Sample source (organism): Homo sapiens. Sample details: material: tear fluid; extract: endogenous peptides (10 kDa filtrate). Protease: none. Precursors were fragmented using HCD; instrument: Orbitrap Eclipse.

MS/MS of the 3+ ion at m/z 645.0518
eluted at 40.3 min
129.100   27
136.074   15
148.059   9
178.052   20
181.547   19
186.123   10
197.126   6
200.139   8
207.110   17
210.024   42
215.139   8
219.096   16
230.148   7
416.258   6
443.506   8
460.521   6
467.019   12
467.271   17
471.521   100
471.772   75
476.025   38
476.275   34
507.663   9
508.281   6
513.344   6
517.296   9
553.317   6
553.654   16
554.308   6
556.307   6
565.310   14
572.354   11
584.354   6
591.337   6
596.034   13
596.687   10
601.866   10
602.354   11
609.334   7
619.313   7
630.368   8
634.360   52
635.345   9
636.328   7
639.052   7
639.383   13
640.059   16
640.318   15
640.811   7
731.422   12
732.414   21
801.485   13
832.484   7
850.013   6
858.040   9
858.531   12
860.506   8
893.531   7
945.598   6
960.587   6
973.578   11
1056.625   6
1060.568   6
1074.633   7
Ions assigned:
207.11	a2
219.10	y2
136.07	immonium Y
801.49	b14 2+
639.38	precursor-NH3 3+
731.42	y7
973.58	b8
601.87	b10 2+
858.04	b15 2+
148.06	y1
517.30	y5
860.51	b7
1074.63	b9
639.05	precursor-H2O 3+
1056.63	b9-H2O
960.59	y9
850.01	y15 2+
Top candidate: AYEKRVLITKTLGKIAE (prob. 99%)
Mods: none; Molecular formula: C88H153N23O25; Precursor error: -3.7 ppm; Share of listed intensity explained: 19%; Cleavages seen: 9 of 16; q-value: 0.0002; Protein match: Secretoglobin family 1D member 1 (SCGB1D1, O95968); Organism: Homo sapiens; Neutral mass: 1932.134 Da; Residues the ladder does not order: A1-Y2, E3-L7, T11-L12, G13-K14